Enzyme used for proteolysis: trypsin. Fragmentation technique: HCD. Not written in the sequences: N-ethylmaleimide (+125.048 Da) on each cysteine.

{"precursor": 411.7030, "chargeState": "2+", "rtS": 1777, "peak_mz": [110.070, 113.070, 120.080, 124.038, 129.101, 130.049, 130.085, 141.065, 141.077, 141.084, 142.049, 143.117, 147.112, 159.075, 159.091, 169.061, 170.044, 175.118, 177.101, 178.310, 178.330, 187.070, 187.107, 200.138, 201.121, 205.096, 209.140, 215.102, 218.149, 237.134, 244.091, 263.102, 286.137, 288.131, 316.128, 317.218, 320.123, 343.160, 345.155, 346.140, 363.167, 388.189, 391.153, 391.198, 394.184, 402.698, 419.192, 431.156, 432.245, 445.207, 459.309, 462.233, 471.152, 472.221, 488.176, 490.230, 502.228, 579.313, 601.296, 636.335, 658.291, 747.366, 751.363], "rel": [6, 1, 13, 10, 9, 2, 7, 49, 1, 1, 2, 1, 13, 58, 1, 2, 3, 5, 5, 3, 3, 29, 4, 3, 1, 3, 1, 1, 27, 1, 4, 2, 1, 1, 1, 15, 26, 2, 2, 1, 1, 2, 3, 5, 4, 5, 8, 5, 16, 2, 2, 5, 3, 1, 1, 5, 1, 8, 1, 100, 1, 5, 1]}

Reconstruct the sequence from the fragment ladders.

The precursor at m/z 411.7030 with charge 2+ has a neutral mass of 821.391 Da.

y ladder from the C-terminus, baseline water + proton = 19.018:
y1 147.112: +128.094 = K
y2 218.149: +71.037 = A
y3 317.218: +99.069 = V
y4 432.245: +115.027 = D
y5 579.313: +147.068 = F
y6 636.335: +57.022 = G
MH+ exceeds the last y ion by 186.06, corresponding to maybe W, or A + D, or E + G; order not shown

b series, read from the N-terminus, starting from a proton (1.007):
b(n) 187.070: +186.063 = maybe W, or A + D, or E + G; order not shown
b(n) 244.091: +57.021 = G
b(n) 391.153: +147.062 = F

Putting the steps together: {186.063}GFDVAK. This is not a full sequence.

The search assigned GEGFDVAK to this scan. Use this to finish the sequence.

Gap 186.063 -> GE (186.064)
Its calculated mass is 821.392 Da, and the precursor gives 821.391.

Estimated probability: 99%
Ion assignments: y1 147.11, y2 218.15, y3 317.22, y4 432.25, y5 579.31, y6 636.34, b2 187.07, b3 244.09, b4 391.15, y1-H2O 129.10, y1-NH3 130.09, y2-H2O 200.14, y2-NH3 201.12, y7-H2O 747.37, b2-H2O 169.06, b5-H2O 488.18, a2 159.08, a4 363.17, p-H2O 2+ 402.70, GF-CO internal 177.10, DV-CO internal 187.11, GF internal 205.10, DV internal 215.10, FD internal 263.10, DVA internal 286.14, GFD internal 320.12, GFDV internal 419.19, Imm-F 120.08